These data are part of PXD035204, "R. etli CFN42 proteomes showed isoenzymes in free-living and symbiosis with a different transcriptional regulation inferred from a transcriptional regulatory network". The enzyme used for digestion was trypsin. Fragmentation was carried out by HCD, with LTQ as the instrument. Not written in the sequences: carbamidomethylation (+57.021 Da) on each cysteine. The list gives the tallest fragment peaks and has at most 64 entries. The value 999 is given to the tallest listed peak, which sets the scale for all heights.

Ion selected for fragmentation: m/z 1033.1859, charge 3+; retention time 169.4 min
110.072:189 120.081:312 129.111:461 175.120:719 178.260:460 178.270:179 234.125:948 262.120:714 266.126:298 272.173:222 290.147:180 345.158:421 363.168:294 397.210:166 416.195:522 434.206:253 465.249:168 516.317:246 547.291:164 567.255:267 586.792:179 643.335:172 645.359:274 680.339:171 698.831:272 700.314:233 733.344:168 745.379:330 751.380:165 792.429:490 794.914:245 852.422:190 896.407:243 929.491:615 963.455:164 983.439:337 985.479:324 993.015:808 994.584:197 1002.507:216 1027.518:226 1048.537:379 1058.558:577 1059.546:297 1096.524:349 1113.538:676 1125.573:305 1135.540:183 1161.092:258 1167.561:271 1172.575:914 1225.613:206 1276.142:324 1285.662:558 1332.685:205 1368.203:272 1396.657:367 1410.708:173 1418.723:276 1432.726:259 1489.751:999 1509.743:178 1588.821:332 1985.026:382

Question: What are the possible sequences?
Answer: NFTALTEAHQPGEIVGFLNEHFELIDR (near certain)

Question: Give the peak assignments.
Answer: 175.120 (y1 +R) | 290.147 (y2 +D) | 516.317 (y4 +LI) | 645.359 (y5 +E) | 792.429 (y6 +F) | 929.491 (y7 +H) | 465.249 (y7²⁺) | 1172.575 (y9 +NE) | 586.792 (y9²⁺) | 1285.662 (y10 +L) | 643.335 (y10²⁺) | 1432.726 (y11 +F) | 1489.751 (y12 +G) | 745.379 (y12²⁺) | 1588.821 (y13 +V) | 794.914 (y13²⁺) | 1985.026 (y17) | 993.015 (y17²⁺) | 1125.573 (y19²⁺ +HQ) | 1161.092 (y20²⁺ +A) | 1225.613 (y21²⁺ +E) | 1276.142 (y22²⁺ +T) | 1332.685 (y23²⁺ +L) | 1368.203 (y24²⁺ +A) | 1418.723 (y25²⁺ +T) | 262.120 (b2 +NF) | 363.168 (b3 +T) | 434.206 (b4 +A) | 547.291 (b5 +L) | 985.479 (b9) | 1113.538 (b10 +Q) | 1396.657 (b13 +PGE) | 698.831 (b13²⁺) | 1509.743 (b14 +I) | 1048.537 (y18-NH3²⁺) | 345.158 (b3-H2O) | 416.195 (b4-H2O) | 234.125 (a2) | 1027.518 (precursor-NH3³⁺) | 266.126 (HQ internal) | 397.210 (PGEI internal) | 110.072 (imm(H)) | 120.081 (imm(F))

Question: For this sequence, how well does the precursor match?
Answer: +1.7 ppm, based on a calculated m/z of 1033.1841.

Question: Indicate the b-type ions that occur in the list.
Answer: b2, b3, b4, b5, b9, b10, b13 and b14.

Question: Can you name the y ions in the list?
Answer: y1, y2, y4, y5, y6, y7, y9, y10, y11, y12, y13, y17, y19, y20, y21, y22, y23, y24 and y25.